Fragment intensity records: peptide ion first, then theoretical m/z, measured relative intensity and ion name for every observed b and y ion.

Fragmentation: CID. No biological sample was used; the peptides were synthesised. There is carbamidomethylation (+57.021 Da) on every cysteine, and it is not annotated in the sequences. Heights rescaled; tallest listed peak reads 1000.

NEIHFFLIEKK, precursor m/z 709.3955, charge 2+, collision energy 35
244.0928 ... 132 "b2"
275.2078 ... 220 "y2"
315.7129 ... 1 "y5++"
321.1557 ... 7 "b5++"
357.1768 ... 233 "b3"
389.2471 ... 5 "y6++"
404.2504 ... 96 "y3"
451.2320 ... 3 "b7++"
462.7813 ... 4 "y7++"
494.2358 ... 226 "b4"
507.7740 ... 8 "b8++"
517.3344 ... 134 "y4"
531.3107 ... 357 "y8++"
572.2953 ... 8 "b9++"
587.8528 ... 837 "y9++"
630.4185 ... 156 "y5"
636.3428 ... 49 "b10++"
641.3042 ... 240 "b5"
652.3741 ... 107 "y10++"
777.4869 ... 422 "y6"
788.3726 ... 190 "b6"
901.4567 ... 305 "b7"
924.5553 ... 708 "y7"
1014.5407 ... 401 "b8"
1061.6143 ... 1000 "y8"
1143.5834 ... 634 "b9"
1174.6982 ... 139 "y9"
1271.6783 ... 169 "b10"

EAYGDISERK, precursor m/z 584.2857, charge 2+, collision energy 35
201.0870 ... 59 "b2"
303.2139 ... 316 "y2"
316.6899 ... 49 "y5++"
364.1503 ... 30 "b3"
374.2034 ... 29 "y6++"
402.7141 ... 185 "y7++"
421.1718 ... 29 "b4"
432.2565 ... 54 "y3"
484.2458 ... 1000 "y8++"
511.2329 ... 10 "b9++"
519.2885 ... 444 "y4"
519.7643 ... 462 "y9++"
536.1987 ... 153 "b5"
632.3726 ... 742 "y5"
649.2828 ... 45 "b6"
736.3148 ... 5 "b7"
747.3995 ... 166 "y6"
804.4210 ... 485 "y7"
865.3574 ... 64 "b8"
967.4843 ... 221 "y8"
1021.4585 ... 132 "b9"

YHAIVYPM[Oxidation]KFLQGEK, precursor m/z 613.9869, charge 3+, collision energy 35
231.1214 ... 3 "y4++"
243.1290 ... 7 "b4++"
276.1554 ... 3 "y2"
292.6632 ... 2 "b5++"
301.1295 ... 320 "b2"
333.1768 ... 18 "y3"
361.1976 ... 5 "y6++"
372.1666 ... 89 "b3"
374.1949 ... 6 "b6++"
422.7213 ... 7 "b7++"
425.2451 ... 9 "y7++"
461.2354 ... 21 "y4"
485.2507 ... 40 "b4"
496.2390 ... 8 "b8++"
547.2892 ... 164 "y9++"
560.2864 ... 213 "b9++"
574.3195 ... 27 "y5"
584.3191 ... 56 "b5"
628.8208 ... 57 "y10++"
633.8206 ... 10 "b10++"
678.3550 ... 94 "y11++"
690.3627 ... 8 "b11++"
721.3879 ... 62 "y6"
734.8970 ... 182 "y12++"
747.3824 ... 76 "b6"
754.3920 ... 9 "b12++"
770.4156 ... 1000 "y13++"
782.9027 ... 9 "b13++"
838.9451 ... 10 "y14++"
844.4352 ... 5 "b7"
847.4240 ... 22 "b14++"
849.4828 ... 30 "y7"
991.4706 ... 14 "b8"
996.5182 ... 3 "y8"
1093.5710 ... 25 "y9"
1119.5656 ... 2 "b9"
1256.6344 ... 2 "y10"
1355.7028 ... 3 "y11"
1379.7180 ... 1 "b11"

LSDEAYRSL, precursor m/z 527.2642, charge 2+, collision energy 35
201.1234 ... 253 "b2"
219.1339 ... 189 "y2"
305.1714 ... 2 "y5++"
316.1503 ... 188 "b3"
375.2350 ... 489 "y3"
418.2009 ... 97 "b7++"
427.2061 ... 178 "y7++"
445.1929 ... 255 "b4"
461.7169 ... 215 "b8++"
470.7222 ... 76 "y8++"
516.2300 ... 241 "b5"
538.2984 ... 1000 "y4"
609.3355 ... 797 "y5"
679.2933 ... 151 "b6"
738.3781 ... 297 "y6"
835.3945 ... 430 "b7"
853.4050 ... 887 "y7"
922.4265 ... 132 "b8"
940.4371 ... 250 "y8"

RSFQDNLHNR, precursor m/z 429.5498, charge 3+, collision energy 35
145.0846 ... 3 "y2++"
175.1190 ... 536 "y1"
196.1080 ... 4 "b3++"
213.6140 ... 583 "y3++"
244.1404 ... 104 "b2"
260.1373 ... 71 "b4++"
270.1561 ... 487 "y4++"
289.1619 ... 769 "y2"
317.6508 ... 52 "b5++"
327.1775 ... 791 "y5++"
374.6723 ... 247 "b6++"
384.6910 ... 139 "y6++"
391.2088 ... 860 "b3"
426.2208 ... 69 "y3"
431.2143 ... 6 "b7++"
448.7203 ... 15 "y7++"
499.7438 ... 188 "b8++"
519.2674 ... 397 "b4"
522.2545 ... 80 "y8++"
539.3049 ... 515 "y4"
556.7653 ... 111 "b9++"
565.7705 ... 307 "y9++"
634.2944 ... 1000 "b5"
653.3478 ... 170 "y5"
748.3373 ... 824 "b6"
768.3748 ... 99 "y6"
861.4213 ... 247 "b7"
896.4333 ... 12 "y7"
998.4802 ... 2 "b8"
1043.5017 ... 1 "y8"
1130.5337 ... 2 "y9"

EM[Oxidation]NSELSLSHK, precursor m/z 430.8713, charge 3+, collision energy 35
147.1128 ... 13 "y1"
186.1055 ... 72 "y3++"
242.6475 ... 34 "y4++"
277.0853 ... 20 "b2"
284.1717 ... 7 "y2"
286.1635 ... 104 "y5++"
342.7056 ... 153 "y6++"
371.2037 ... 69 "y3"
391.1282 ... 8 "b3"
407.2269 ... 156 "y7++"
450.7429 ... 217 "y8++"
478.1602 ... 9 "b4"
484.2878 ... 31 "y4"
507.7644 ... 1000 "y9++"
571.3198 ... 98 "y5"
581.2820 ... 62 "y10++"
607.2028 ... 38 "b5"
684.4039 ... 17 "y6"
720.2869 ... 10 "b6"
807.3189 ... 9 "b7"
813.4465 ... 2 "y7"

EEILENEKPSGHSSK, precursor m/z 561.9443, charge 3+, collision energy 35
161.0921 ... 1 "y3++"
229.6215 ... 3 "y4++"
234.1448 ... 18 "y2"
258.1323 ... 9 "y5++"
259.0925 ... 15 "b2"
321.1768 ... 9 "y3"
350.1747 ... 128 "y7++"
372.1765 ... 31 "b3"
414.2221 ... 99 "y8++"
458.2358 ... 13 "y4"
478.7434 ... 60 "y9++"
485.2606 ... 12 "b4"
493.2455 ... 15 "b8++"
515.2573 ... 16 "y5"
535.7649 ... 406 "y10++"
541.7719 ... 830 "b9++"
585.2878 ... 3 "b10++"
600.2862 ... 1000 "y11++"
602.2892 ... 33 "y6"
613.7986 ... 3 "b11++"
614.3032 ... 29 "b5"
656.8282 ... 934 "y12++"
682.3281 ... 12 "b12++"
699.3420 ... 146 "y7"
713.3702 ... 264 "y13++"
725.8441 ... 3 "b13++"
728.3461 ... 15 "b6"
769.3601 ... 35 "b14++"
777.8915 ... 8 "y14++"
827.4370 ... 5 "y8"
857.3887 ... 4 "b7"
956.4796 ... 1 "y9"
985.4836 ... 2 "b8"
1070.5225 ... 1 "y10"
1169.5685 ... 1 "b10"

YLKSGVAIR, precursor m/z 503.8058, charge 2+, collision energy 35
175.1190 ... 35 "y1"
258.1686 ... 2 "y5++"
275.1552 ... 1 "b5++"
277.1547 ... 80 "b2"
288.2030 ... 17 "y2"
301.6847 ... 1 "y6++"
324.6894 ... 1 "b6++"
359.2401 ... 58 "y3"
360.2080 ... 11 "b7++"
365.7321 ... 729 "y7++"
405.2496 ... 47 "b3"
416.7500 ... 2 "b8++"
422.2742 ... 137 "y8++"
458.3085 ... 36 "y4"
492.2816 ... 91 "b4"
515.3300 ... 250 "y5"
549.3031 ... 11 "b5"
602.3621 ... 1000 "y6"
648.3715 ... 29 "b6"
719.4086 ... 14 "b7"
730.4570 ... 553 "y7"
832.4927 ... 36 "b8"
843.5411 ... 18 "y8"

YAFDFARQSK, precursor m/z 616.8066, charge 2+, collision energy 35
234.1448 ... 27 "y2"
235.1077 ... 187 "b2"
295.1745 ... 2 "y5++"
362.2034 ... 26 "y3"
368.7086 ... 150 "y6++"
382.1761 ... 45 "b3"
426.2221 ... 105 "y7++"
436.2085 ... 8 "b7++"
497.2031 ... 250 "b4"
499.7563 ... 1000 "y8++"
500.2378 ... 1000 "b8++"
518.3045 ... 130 "y4"
535.2749 ... 379 "y9++"
543.7538 ... 24 "b9++"
589.3416 ... 220 "y5"
644.2715 ... 19 "b5"
715.3086 ... 20 "b6"
736.4100 ... 670 "y6"
851.4370 ... 362 "y7"
871.4097 ... 117 "b7"
998.5054 ... 279 "y8"
999.4683 ... 255 "b8"
1069.5425 ... 31 "y9"
1086.5004 ... 160 "b9"

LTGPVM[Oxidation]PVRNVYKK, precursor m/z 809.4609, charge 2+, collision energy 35
272.1605 ... 2 "b3"
275.2078 ... 93 "y2"
438.2711 ... 202 "y3"
453.7796 ... 18 "y7++"
468.2816 ... 58 "b5"
484.2733 ... 94 "b9++"
502.3060 ... 23 "y8++"
537.3395 ... 45 "y4"
541.2948 ... 62 "b10++"
575.8237 ... 20 "y9++"
590.8290 ... 175 "b11++"
615.3171 ... 149 "b6"
625.3579 ... 7 "y10++"
651.3824 ... 65 "y5"
672.3607 ... 402 "b12++"
673.8843 ... 136 "y11++"
702.3950 ... 788 "y12++"
736.4081 ... 1000 "b13++"
752.9189 ... 176 "y13++"
906.5519 ... 24 "y7"
967.5394 ... 91 "b9"
1003.6047 ... 594 "y8"
1081.5823 ... 73 "b10"
1150.6401 ... 114 "y9"
1180.6506 ... 583 "b11"
1249.7085 ... 17 "y10"
1343.7140 ... 755 "b12"
1346.7614 ... 19 "y11"
1403.7827 ... 25 "y12"
1471.8090 ... 124 "b13"